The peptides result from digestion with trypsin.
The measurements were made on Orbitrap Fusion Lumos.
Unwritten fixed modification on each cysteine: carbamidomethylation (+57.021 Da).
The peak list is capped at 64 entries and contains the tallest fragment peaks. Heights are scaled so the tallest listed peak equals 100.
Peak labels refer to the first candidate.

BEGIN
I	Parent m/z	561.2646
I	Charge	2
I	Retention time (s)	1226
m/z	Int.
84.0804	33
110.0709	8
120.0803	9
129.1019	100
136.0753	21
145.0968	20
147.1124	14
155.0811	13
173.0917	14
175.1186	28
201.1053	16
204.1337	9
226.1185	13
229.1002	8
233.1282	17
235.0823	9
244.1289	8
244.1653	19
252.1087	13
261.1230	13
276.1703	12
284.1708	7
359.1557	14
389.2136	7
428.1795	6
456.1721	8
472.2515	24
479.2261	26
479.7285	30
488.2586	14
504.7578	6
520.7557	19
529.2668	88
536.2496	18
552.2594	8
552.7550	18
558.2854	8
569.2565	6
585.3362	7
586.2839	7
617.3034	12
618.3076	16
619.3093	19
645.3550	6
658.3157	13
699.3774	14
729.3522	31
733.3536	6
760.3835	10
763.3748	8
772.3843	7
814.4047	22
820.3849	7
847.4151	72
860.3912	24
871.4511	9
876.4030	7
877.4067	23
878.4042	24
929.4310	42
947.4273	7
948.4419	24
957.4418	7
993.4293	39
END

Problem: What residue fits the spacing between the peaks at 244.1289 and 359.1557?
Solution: Between the peaks lies a gap of 115.0268, matching aspartate (D), for which the residue mass is 115.0269.

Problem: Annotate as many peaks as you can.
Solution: immonium K-NH3 (84.0804), y1 (175.1186), b2-H2O (226.1185), b2 (244.1289), b3 (359.1557), y3 (389.2136), b4-NH3 (456.1721), y4-CH4SO (472.2515), precursor-CH4SO++ (529.2668), y4 (536.2496), precursor-H2O++ (552.2594), precursor-NH3++ (552.7550), a5 (558.2854), b5-NH3 (569.2565), y5-CH4SO (585.3362), b5 (586.2839), y6-CH4SO (699.3774), y6 (763.3748), y7-CH4SO (814.4047), y7-H2O (860.3912), y7 (878.4042), y8-CH4SO (929.4310), y8 (993.4293)

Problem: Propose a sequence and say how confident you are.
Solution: KDDNIM[Oxidation]VDR (99%)

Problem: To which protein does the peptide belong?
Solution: TonB-dependent receptor (CTM58_08615, A0A2M8TW07), residues 212 to 220; the same sequence is also encoded elsewhere (other genes: 12).

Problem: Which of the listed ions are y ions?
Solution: y1, y3, y4, y6, y7 and y8.